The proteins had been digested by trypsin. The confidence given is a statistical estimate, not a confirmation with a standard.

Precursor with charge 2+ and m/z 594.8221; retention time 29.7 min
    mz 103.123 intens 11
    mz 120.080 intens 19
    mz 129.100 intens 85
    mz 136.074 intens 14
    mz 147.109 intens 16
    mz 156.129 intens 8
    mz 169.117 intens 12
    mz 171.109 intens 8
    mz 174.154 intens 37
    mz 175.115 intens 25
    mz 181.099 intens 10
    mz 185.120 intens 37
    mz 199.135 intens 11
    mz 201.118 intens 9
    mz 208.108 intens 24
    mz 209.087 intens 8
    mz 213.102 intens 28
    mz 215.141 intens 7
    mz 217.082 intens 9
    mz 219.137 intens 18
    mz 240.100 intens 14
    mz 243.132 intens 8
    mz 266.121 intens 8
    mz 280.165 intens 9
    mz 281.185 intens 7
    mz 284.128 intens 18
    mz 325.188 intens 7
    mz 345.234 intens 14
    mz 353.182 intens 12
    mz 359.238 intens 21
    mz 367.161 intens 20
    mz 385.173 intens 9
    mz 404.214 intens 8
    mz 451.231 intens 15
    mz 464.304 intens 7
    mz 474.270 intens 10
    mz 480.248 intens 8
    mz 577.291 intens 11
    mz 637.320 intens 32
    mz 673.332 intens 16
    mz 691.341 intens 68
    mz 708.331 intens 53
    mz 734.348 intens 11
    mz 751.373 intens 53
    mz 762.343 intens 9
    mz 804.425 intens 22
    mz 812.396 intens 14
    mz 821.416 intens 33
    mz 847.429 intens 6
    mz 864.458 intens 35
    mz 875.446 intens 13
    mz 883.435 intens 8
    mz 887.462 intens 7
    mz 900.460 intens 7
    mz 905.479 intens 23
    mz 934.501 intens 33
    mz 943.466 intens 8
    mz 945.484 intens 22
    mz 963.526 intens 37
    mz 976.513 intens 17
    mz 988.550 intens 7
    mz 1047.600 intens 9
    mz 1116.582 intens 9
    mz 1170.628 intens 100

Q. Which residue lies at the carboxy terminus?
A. R, that is, arginine.

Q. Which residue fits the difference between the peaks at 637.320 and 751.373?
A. Subtraction gives 114.053, which matches the residue mass of asparagine (N) (114.043).

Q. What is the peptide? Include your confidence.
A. QPVLNYDALR, probability 99%

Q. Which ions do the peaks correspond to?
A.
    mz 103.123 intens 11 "unassigned"
    mz 120.080 intens 19 "unassigned"
    mz 129.100 intens 85 "unassigned"
    mz 136.074 intens 14 "immonium Y"
    mz 147.109 intens 16 "unassigned"
    mz 156.129 intens 8 "unassigned"
    mz 169.117 intens 12 "unassigned"
    mz 171.109 intens 8 "unassigned"
    mz 174.154 intens 37 "unassigned"
    mz 175.115 intens 25 "unassigned"
    mz 181.099 intens 10 "unassigned"
    mz 185.120 intens 37 "unassigned"
    mz 199.135 intens 11 "unassigned"
    mz 201.118 intens 9 "unassigned"
    mz 208.108 intens 24 "b2-H2O"
    mz 209.087 intens 8 "unassigned"
    mz 213.102 intens 28 "unassigned"
    mz 215.141 intens 7 "unassigned"
    mz 217.082 intens 9 "unassigned"
    mz 219.137 intens 18 "unassigned"
    mz 240.100 intens 14 "unassigned"
    mz 243.132 intens 8 "unassigned"
    mz 266.121 intens 8 "unassigned"
    mz 280.165 intens 9 "unassigned"
    mz 281.185 intens 7 "unassigned"
    mz 284.128 intens 18 "unassigned"
    mz 325.188 intens 7 "b3"
    mz 345.234 intens 14 "unassigned"
    mz 353.182 intens 12 "unassigned"
    mz 359.238 intens 21 "y3"
    mz 367.161 intens 20 "unassigned"
    mz 385.173 intens 9 "unassigned"
    mz 404.214 intens 8 "unassigned"
    mz 451.231 intens 15 "unassigned"
    mz 464.304 intens 7 "unassigned"
    mz 474.270 intens 10 "y4"
    mz 480.248 intens 8 "unassigned"
    mz 577.291 intens 11 "unassigned"
    mz 637.320 intens 32 "y5"
    mz 673.332 intens 16 "unassigned"
    mz 691.341 intens 68 "unassigned"
    mz 708.331 intens 53 "unassigned"
    mz 734.348 intens 11 "y6-NH3"
    mz 751.373 intens 53 "y6"
    mz 762.343 intens 9 "unassigned"
    mz 804.425 intens 22 "unassigned"
    mz 812.396 intens 14 "b7-H2O"
    mz 821.416 intens 33 "unassigned"
    mz 847.429 intens 6 "y7-NH3"
    mz 864.458 intens 35 "y7"
    mz 875.446 intens 13 "unassigned"
    mz 883.435 intens 8 "b8-H2O"
    mz 887.462 intens 7 "unassigned"
    mz 900.460 intens 7 "unassigned"
    mz 905.479 intens 23 "unassigned"
    mz 934.501 intens 33 "unassigned"
    mz 943.466 intens 8 "unassigned"
    mz 945.484 intens 22 "unassigned"
    mz 963.526 intens 37 "y8"
    mz 976.513 intens 17 "unassigned"
    mz 988.550 intens 7 "unassigned"
    mz 1047.600 intens 9 "unassigned"
    mz 1116.582 intens 9 "unassigned"
    mz 1170.628 intens 100 "unassigned"

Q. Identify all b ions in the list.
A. b3.

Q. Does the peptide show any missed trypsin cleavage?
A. None.

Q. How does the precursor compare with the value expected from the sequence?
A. By calculation the m/z is 594.8222, which means an error of -0.2 ppm.